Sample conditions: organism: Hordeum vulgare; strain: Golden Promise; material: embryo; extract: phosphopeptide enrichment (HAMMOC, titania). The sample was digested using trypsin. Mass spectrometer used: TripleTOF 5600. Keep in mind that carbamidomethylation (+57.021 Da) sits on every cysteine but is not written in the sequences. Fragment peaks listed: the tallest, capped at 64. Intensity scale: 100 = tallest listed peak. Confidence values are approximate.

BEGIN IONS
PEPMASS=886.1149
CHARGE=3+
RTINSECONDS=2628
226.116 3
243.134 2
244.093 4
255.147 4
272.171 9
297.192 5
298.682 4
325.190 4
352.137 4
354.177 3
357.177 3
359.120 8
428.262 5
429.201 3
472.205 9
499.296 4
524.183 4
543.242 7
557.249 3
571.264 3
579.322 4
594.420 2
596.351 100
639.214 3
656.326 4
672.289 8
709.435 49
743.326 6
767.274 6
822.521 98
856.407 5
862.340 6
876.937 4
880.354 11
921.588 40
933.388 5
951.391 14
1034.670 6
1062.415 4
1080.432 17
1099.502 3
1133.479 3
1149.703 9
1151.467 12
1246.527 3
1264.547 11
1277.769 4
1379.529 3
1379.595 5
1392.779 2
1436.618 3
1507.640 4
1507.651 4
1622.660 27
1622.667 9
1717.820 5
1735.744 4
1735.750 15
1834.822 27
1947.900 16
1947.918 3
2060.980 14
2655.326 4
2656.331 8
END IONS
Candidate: GFM[+15.9949]GDDQLAEALDGADLVIIPAGVPR
Reliability: very strong, 99%
Molecular formula: C116H186N30O39S | Mass error: +0.5 ppm | Share of listed intensity explained: 84% | Precursor neutral mass: 2655.323 Da | Residues whose order the peaks leave open: G1-M3, G4-D5, G23-V24, P25-R26
Explained peaks: y2+ at 272.171 | y4+ at 428.262 | y5+ at 499.296 | y6+ at 596.351 | y6++ at 298.682 | y7+ at 709.435 | y8+ at 822.521 | y9+ at 921.588 | y10+ at 1034.670 | y11+ at 1149.703 | y13+ at 1277.769 | y14+ at 1392.779 | b3+ at 352.137 | b5+ at 524.183 | b6+ at 639.214 | b7+ at 767.274 | b8+ at 880.354 | b9+ at 951.391 | b10+ at 1080.432 | b11+ at 1151.467 | b12+ at 1264.547 | b13+ at 1379.595 | b14+ at 1436.618 | b15+ at 1507.640 | b16+ at 1622.667 | b17+ at 1735.750 | b18+ at 1834.822 | b19+ at 1947.900 | b20+ at 2060.980 | y2-NH3+ at 255.147 | y6-NH3+ at 579.322 | b8-H2O+ at 862.340 | b9-H2O+ at 933.388 | b10-H2O+ at 1062.415 | b11-H2O+ at 1133.479 | b12-H2O+ at 1246.527 | parent+ at 2656.331 | int. DQ at 244.093 | int. PAGV at 325.190 | int. DQL at 357.177 | int. DDQ at 359.120 | int. EALD at 429.201 | int. DDQL at 472.205